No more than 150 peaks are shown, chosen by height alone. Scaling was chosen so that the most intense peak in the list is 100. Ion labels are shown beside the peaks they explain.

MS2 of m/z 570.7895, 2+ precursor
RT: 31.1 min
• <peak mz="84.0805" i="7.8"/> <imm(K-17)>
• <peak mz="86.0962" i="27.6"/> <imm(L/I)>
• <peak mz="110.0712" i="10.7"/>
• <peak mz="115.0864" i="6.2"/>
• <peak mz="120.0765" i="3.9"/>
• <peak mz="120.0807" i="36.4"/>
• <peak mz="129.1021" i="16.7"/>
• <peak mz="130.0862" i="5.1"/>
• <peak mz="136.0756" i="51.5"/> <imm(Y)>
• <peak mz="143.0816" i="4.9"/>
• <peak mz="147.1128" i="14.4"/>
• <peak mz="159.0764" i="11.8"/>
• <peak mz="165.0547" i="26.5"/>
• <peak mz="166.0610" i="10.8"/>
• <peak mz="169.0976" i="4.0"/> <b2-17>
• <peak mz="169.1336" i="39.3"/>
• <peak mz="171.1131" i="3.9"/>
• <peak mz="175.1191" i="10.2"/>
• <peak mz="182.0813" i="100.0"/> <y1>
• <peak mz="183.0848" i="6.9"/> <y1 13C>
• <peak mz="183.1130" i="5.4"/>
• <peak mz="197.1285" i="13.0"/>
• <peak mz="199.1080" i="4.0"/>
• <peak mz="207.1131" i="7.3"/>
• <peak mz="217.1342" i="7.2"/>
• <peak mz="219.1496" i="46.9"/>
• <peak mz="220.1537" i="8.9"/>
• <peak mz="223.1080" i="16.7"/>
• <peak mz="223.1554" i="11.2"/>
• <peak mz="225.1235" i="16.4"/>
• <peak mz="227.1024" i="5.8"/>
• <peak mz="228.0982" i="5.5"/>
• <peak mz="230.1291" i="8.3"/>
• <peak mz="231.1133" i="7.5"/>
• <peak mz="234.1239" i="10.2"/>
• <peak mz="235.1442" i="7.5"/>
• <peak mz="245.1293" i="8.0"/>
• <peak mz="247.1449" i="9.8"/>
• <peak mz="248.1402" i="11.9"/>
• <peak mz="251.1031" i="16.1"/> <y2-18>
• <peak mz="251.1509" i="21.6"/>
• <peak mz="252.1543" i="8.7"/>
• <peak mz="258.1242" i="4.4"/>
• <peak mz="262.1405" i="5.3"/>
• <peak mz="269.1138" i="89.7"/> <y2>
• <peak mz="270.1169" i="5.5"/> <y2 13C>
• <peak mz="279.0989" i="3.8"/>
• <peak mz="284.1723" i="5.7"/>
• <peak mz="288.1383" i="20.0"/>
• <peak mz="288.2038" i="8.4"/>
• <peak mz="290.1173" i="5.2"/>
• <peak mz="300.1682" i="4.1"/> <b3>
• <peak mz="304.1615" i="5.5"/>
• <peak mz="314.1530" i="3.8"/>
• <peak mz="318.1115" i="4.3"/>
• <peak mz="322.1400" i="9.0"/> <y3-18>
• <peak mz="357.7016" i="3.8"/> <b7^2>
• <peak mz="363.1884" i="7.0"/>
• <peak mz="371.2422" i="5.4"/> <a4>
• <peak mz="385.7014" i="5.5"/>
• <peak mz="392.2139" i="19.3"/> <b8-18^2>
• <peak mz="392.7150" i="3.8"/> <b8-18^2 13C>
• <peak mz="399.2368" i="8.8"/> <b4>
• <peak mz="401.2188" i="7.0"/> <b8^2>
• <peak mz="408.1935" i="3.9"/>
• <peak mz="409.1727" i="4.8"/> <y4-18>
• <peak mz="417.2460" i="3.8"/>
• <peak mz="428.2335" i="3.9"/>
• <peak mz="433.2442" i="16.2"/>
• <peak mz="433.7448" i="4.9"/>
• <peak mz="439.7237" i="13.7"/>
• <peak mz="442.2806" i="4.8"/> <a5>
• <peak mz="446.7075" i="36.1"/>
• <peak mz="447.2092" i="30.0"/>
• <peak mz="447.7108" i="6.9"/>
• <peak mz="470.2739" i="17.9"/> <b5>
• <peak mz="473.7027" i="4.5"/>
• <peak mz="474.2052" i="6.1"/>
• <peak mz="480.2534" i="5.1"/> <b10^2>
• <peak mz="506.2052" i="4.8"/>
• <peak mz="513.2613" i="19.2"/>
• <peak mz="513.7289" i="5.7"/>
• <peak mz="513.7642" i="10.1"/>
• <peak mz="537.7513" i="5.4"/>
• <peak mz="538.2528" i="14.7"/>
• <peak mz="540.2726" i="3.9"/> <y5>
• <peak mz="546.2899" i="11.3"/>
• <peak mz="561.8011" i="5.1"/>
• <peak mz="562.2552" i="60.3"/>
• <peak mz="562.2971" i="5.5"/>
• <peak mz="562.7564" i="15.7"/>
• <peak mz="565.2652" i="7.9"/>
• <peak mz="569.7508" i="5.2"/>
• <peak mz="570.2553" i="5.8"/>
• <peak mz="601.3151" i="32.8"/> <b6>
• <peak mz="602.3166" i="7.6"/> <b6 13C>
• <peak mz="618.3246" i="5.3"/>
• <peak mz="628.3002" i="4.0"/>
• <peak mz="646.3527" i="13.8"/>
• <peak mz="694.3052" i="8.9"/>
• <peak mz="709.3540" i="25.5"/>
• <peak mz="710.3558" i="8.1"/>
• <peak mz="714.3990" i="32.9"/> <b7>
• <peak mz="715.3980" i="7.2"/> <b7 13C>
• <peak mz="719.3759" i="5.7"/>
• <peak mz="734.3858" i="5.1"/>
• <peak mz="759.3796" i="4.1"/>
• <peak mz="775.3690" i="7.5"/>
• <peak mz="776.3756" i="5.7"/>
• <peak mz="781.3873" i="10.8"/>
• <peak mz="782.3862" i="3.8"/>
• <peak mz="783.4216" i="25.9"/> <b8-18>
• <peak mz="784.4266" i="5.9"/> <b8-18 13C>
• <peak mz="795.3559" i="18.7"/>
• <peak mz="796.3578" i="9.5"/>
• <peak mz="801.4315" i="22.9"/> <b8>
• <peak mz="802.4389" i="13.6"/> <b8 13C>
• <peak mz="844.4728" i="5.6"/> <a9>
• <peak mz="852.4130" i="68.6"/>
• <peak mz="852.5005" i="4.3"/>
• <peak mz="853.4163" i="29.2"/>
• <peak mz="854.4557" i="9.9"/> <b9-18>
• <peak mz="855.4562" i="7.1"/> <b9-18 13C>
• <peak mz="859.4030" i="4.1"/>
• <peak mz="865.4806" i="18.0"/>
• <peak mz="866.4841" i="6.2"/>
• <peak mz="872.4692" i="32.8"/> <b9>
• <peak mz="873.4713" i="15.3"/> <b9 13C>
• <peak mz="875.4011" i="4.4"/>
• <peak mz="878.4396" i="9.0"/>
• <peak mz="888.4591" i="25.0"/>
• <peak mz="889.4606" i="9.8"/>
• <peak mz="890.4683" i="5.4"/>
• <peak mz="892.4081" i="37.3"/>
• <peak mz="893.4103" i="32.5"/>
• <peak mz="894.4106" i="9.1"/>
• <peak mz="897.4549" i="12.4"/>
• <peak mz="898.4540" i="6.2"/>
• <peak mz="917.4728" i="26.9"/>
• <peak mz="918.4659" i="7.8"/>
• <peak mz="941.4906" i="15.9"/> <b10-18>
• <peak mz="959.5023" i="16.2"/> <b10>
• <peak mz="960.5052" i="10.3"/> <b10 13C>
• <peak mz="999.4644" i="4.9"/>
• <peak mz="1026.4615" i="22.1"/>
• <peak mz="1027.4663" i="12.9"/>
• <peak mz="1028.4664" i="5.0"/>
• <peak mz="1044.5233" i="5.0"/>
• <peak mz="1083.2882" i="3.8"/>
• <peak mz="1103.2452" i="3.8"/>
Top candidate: KGNVAMLSASY - near certain, 99%
PTMs: none | Chemical formula: C49H81N13O16S | Mass error: -0.0 ppm | Explained intensity: 33% | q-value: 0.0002 | Precursor neutral mass: 1139.564 Da | Order not shown by the fragments: K1-N3

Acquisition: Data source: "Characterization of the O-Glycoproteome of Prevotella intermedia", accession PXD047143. Sample source (organism): Prevotella intermedia ATCC 25611 = DSM 20706. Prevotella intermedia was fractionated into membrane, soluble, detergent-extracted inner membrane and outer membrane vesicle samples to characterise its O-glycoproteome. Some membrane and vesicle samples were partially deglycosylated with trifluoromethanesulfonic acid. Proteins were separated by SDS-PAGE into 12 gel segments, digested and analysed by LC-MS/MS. Conditions of this sample: strain: ATCC 25611. Enzyme used for proteolysis: trypsin. MS instrument: Orbitrap Fusion Lumos.